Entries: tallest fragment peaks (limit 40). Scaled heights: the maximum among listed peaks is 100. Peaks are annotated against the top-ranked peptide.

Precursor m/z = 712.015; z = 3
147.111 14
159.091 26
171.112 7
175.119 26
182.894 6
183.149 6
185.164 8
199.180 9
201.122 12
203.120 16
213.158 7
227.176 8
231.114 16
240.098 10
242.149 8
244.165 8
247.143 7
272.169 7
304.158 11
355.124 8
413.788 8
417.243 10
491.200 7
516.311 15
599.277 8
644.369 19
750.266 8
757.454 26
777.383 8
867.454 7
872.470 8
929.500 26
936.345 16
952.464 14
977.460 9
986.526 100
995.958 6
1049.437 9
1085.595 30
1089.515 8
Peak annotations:
imm(W) 159.091
y1 175.119
internal LV-28 185.164
a2 203.120
internal LV 213.158
b2 231.114
internal LQ 242.149
y2 304.158
y3 417.243
b4 491.200
y4 516.311
y5 644.369
b7 750.266
y6 757.454
y7 872.470
y8 929.500
b8 936.345
y17(2+) 952.464
y9 986.526
b9 1049.437
y10 1085.595
Candidates, best first: {"MVMESGDWLVGGDLQVLER": 0.99}
PTMs: none
Formula: C92H148N24O30S2
Explained intensity: 72%
Bond coverage: 14 of 18
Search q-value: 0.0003
Stretches of unproven order: M1-V2, M3-E4, S5-D7

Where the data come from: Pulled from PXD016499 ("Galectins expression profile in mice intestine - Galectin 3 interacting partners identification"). Species: Mus musculus. Sample details: strain: C57BL/6; material: jejunum enterocytes. Protease: trypsin. Fragmentation technique: HCD.